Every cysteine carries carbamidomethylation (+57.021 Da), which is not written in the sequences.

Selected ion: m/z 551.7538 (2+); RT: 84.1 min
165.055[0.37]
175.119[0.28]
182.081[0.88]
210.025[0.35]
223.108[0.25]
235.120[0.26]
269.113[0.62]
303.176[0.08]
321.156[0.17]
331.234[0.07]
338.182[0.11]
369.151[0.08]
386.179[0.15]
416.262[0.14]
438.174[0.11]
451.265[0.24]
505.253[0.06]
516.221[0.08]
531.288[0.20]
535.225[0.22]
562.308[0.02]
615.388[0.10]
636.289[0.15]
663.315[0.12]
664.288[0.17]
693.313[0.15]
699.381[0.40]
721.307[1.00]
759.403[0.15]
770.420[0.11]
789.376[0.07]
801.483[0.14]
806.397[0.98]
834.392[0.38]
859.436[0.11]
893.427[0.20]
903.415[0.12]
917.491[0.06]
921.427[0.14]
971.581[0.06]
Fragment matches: 182.08 y1 | 269.11 y2 | 386.18 b3 | 664.29 b5 | 721.31 b6 | 834.39 b7 | 921.43 b8 | 369.15 b3-NH3 | 516.22 b4-NH3 | 903.42 b8-H2O | 636.29 a5 | 693.31 a6 | 806.40 a7 | 893.43 a8
What it could be:
#1 NRDFMGLSY | secure
Theoretical neutral mass: 1101.4913 Da
Peptide ends: one end was not made by the enzyme
Stretches of unproven order: N1-D3, F4-M5

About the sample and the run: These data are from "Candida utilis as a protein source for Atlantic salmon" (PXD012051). The sample comes from Salmo salar. Conditions of this sample: material: blood plasma. Digestion protease: trypsin. Data acquired on Q Exactive.